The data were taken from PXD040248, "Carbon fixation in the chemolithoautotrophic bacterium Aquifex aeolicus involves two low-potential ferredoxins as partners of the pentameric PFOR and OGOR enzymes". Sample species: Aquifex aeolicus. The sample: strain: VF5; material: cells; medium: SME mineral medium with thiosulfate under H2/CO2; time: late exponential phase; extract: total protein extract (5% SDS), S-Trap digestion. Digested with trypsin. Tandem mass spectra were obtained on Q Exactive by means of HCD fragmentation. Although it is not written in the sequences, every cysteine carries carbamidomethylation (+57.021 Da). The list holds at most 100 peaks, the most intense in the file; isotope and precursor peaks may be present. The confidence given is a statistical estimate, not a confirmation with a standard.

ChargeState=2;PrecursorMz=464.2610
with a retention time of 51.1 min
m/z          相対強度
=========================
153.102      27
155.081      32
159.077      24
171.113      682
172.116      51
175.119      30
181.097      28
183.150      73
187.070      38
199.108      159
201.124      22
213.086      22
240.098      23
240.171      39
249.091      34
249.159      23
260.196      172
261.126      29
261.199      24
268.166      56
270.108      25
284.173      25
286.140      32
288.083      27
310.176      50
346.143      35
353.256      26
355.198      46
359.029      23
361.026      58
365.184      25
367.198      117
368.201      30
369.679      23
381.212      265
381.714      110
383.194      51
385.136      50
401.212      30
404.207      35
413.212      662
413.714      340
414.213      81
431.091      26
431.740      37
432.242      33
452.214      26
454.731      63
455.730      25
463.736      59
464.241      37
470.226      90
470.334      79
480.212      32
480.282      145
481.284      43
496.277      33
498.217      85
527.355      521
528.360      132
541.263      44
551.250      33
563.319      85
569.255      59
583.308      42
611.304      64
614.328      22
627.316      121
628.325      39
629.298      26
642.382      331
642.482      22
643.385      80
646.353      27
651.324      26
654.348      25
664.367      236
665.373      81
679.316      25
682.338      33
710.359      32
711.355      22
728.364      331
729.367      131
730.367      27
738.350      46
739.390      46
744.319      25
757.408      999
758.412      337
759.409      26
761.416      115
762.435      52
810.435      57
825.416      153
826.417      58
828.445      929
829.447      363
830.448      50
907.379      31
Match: VADDGPILK (very high)
PTMs: none | Calculated mass: 926.5073 Da | Explained intensity: 50% | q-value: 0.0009 | Protein match: Large ribosomal subunit protein uL22 (rplV, O66436) | Location: 91-99 | Species: Aquifex aeolicus
Assignments: b2-H2O+ = 153.102, int. GP = 155.081, int. AD-CO = 159.077, b2+ = 171.113, b2+ M+1 = 172.116, int. AD = 187.070, y2+ = 260.196, y2+ M+1 = 261.199, int. GPI = 268.166, int. DGP = 270.108, b3+ = 286.140, int. DDG = 288.083, int. DGPI = 383.194, int. DDGP = 385.136, y4+ = 470.334, y5+ = 527.355, y5+ M+1 = 528.360, y6+ = 642.382, y6+ M+1 = 643.385, y7+ = 757.408, y7+ M+1 = 758.412, y7+ M+2 = 759.409, y8-H2O+ = 810.435, y8+ = 828.445, y8+ M+1 = 829.447, y8+ M+2 = 830.448